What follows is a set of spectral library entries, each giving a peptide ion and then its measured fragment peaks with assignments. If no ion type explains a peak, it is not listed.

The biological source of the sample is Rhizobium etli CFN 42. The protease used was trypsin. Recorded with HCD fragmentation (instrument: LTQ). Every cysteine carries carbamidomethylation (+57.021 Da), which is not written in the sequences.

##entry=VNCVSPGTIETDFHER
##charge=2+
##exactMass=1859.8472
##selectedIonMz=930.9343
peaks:
- 133.04 76 (C(cam) immonium)
- 175.12 48 (y(1))
- 214.12 118 (b(2))
- 232.11 71 (internal-CV-CO)
- 260.11 47 (internal-CV)
- 275.08 91 (internal-NC)
- 304.16 19 (y(2))
- 329.13 59 (internal-CVS-H2O)
- 346.16 51 (a(3))
- 347.14 111 (internal-CVS)
- 357.12 20 (b(3)-NH3)
- 374.15 387 (b(3))
- 441.22 35 (y(3))
- 461.18 36 (internal-NCVS)
- 473.22 44 (b(4))
- 560.25 33 (b(5))
- 588.29 155 (y(4))
- 651.31 96 (y(11)++)
- 694.83 54 (y(12)++)
- 804.36 93 (y(6))
- 933.41 131 (y(7))
- 1046.49 95 (y(8))
- 1147.54 57 (y(9))
- 1204.56 141 (y(10))
- 1283.61 49 (y(11)-H2O)
- 1284.60 52 (y(11)-NH3)
- 1301.62 999 (y(11))
- 1370.64 53 (y(12)-H2O)
- 1388.65 554 (y(12))
- 1487.71 114 (y(13))
$$$$
Estimated probability: 99%

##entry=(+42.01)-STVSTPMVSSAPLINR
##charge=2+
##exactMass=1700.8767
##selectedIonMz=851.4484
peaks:
- 175.12 211 (y(1))
- 213.09 201 (b(2)-H2O)
- 302.17 66 (a(3))
- 312.16 170 (b(3)-H2O)
- 330.17 157 (b(3))
- 399.19 254 (b(4)-H2O)
- 500.24 133 (b(5)-H2O)
- 612.39 184 (y(5))
- 770.46 87 (y(7))
- 857.49 342 (y(8))
- 956.56 162 (y(9))
- 1087.59 72 (y(10))
- 1184.65 999 (y(11))
- 1285.71 109 (y(12))
- 1372.73 196 (y(13))
$$$$
Estimated probability: 99%

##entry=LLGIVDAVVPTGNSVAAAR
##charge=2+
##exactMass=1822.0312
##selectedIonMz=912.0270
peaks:
- 175.12 106 (y(1))
- 199.18 47 (a(2))
- 227.18 61 (b(2))
- 270.18 29 (internal-GIV)
- 284.20 193 (b(3))
- 369.29 83 (a(4))
- 383.27 65 (internal-LGIV)
- 385.21 51 (internal-GIVD)
- 397.28 56 (b(4))
- 399.23 33 (internal-IVDA)
- 682.42 52 (b(7))
- 781.49 54 (b(8))
- 926.47 36 (y(10)-NH3)
- 943.50 999 (y(10))
- 1042.57 443 (y(11))
- 1141.64 195 (y(12))
- 1212.68 137 (y(13))
- 1327.70 202 (y(14))
- 1426.77 159 (y(15))
$$$$
Estimated probability: 99%

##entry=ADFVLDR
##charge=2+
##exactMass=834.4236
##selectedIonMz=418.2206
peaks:
- 120.08 746 (F immonium)
- 158.09 135 (y(1)-NH3)
- 159.08 146 (a(2))
- 175.12 999 (y(1))
- 187.07 149 (b(2))
- 290.15 118 (y(2))
- 403.23 703 (y(3))
- 502.30 523 (y(4))
- 649.37 485 (y(5))
- 764.40 134 (y(6))
$$$$
Estimated probability: 99%

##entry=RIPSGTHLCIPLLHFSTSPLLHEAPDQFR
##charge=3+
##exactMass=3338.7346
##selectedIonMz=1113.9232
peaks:
- 110.07 544 (H immonium)
- 175.12 306 (y(1))
- 211.14 203 (internal-IP)
- 450.25 629 (y(3))
- 511.77 349 (b(9)++)
- 568.31 487 (b(10)++)
- 662.33 419 (y(5))
- 673.38 471 (b(12)++)
- 729.92 307 (b(13)++)
- 733.36 543 (y(6))
- 798.45 464 (b(14)++)
- 862.41 356 (y(7))
- 941.47 271 (y(16)++)
- 999.47 678 (y(8))
- 1107.61 472 (a(10))
- 1108.26 351 (p-NH3+++)
- 1135.61 693 (b(10))
- 1322.69 999 (y(11))
- 1345.75 219 (b(12))
- 1409.72 361 (y(12))
- 1430.84 222 (a(13))
- 1431.84 268 (a(13) isotope)
- 1458.83 747 (b(13))
- 1510.77 207 (y(13))
- 1511.78 237 (y(13) isotope)
- 1597.80 497 (y(14))
- 1744.87 360 (y(15))
$$$$
Estimated probability: 99%